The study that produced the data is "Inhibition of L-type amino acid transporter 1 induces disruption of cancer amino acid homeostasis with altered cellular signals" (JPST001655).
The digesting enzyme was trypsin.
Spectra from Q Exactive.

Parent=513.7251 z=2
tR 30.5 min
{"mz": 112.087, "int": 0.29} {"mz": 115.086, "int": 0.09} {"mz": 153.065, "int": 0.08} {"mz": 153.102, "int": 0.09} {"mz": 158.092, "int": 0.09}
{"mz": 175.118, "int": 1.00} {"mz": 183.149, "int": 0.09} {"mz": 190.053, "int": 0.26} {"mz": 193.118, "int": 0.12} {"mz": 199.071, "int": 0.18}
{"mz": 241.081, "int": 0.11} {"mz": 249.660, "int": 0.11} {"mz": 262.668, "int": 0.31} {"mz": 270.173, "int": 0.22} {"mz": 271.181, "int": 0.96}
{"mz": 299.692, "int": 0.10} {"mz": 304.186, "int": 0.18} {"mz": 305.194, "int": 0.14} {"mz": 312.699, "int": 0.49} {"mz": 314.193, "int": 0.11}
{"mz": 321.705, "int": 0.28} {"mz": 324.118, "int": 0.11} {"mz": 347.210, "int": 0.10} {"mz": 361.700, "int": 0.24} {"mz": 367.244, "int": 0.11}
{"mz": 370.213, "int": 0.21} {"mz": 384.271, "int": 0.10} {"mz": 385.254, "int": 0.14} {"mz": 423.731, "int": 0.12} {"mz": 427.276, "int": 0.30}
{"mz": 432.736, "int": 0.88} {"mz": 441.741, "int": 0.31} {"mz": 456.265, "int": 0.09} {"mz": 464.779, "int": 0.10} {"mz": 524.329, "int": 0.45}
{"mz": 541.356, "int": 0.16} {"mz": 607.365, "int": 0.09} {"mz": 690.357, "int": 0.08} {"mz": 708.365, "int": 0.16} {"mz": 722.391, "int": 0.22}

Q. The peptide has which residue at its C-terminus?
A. Arginine (R)

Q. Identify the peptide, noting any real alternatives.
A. (ac)-M(ox)DT(ph)PLRR
Confidence: very high

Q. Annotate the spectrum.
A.
- 112.087: R-NH3 immonium
- 158.092: y1-NH3
- 175.118: y1
- 190.053: b1
- 241.081: b2-CH4SO
- 262.668: y4-NH3^2+
- 271.181: y4^2+
- 312.699: y5-H3PO4^2+
- 314.193: y2-NH3
- 367.244: int(PLR)
- 370.213: y6-H3PO4^2+
- 427.276: y3-NH3
- 524.329: y4-NH3
- 541.356: y4